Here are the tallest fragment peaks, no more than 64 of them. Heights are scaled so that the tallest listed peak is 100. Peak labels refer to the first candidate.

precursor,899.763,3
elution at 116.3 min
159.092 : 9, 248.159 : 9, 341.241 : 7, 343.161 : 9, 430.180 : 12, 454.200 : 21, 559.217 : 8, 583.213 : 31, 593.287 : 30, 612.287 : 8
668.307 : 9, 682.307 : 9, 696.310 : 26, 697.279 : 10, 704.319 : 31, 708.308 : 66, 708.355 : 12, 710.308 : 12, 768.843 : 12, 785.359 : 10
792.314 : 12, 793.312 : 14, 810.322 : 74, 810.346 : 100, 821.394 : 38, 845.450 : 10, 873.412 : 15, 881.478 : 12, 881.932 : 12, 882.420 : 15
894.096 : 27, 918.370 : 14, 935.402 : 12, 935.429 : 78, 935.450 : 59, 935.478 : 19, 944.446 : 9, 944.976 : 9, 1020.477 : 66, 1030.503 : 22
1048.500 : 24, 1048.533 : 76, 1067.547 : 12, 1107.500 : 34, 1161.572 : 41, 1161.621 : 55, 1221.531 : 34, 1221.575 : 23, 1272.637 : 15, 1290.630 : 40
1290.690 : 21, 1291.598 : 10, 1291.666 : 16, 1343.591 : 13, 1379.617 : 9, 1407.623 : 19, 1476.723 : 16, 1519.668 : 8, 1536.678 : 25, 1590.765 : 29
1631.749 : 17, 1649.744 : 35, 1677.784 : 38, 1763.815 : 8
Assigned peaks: 248.159 y2, 593.287 y5, 708.308 y6, 821.394 y7, 935.429 y8, 1048.500 y9, 1161.621 y10, 1290.630 y11, 1476.723 y12, 1590.765 y13, 1677.784 y14, 583.213 b5, 810.346 b7, 454.200 b8^2, 1020.477 b9, 1107.500 b10, 1221.531 b11, 1407.623 b12, 704.319 b12^2, 1536.678 b13, 768.843 b13^2, 1649.744 b14, 881.932 b15^2, 1030.503 y9-H2O, 1272.637 y11-H2O, 935.478 y16-H2O^2, 792.314 b7-H2O, 793.312 b7-NH3, 1519.668 b13-NH3, 1631.749 b14-H2O, 873.412 b15-NH3^2, 894.096 precursor-NH3^3, 343.161 DIN internal, 159.092 imm. W
Leading candidate: HSNEDINPLSNWELLNLDSEETK
Probability correct: 99%
Modifications: none | Elemental formula: C115H177N31O44 | Calculated mass: 2696.2566 Da | Taxon: Fasciola hepatica | Measured neutral mass: 2696.267 Da | Order not shown by the fragments: H1-D5, I6-N7, S19-E21, T22-K23

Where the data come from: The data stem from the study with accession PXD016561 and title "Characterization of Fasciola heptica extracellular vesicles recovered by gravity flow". The sample analysed here came from Fasciola hepatica. Recorded for this sample: material: extracellular vesicles from excretory-secretory products; time: adult stage, 5 h culture; extract: gravity flow dialysis isolation. The proteins had been digested by trypsin.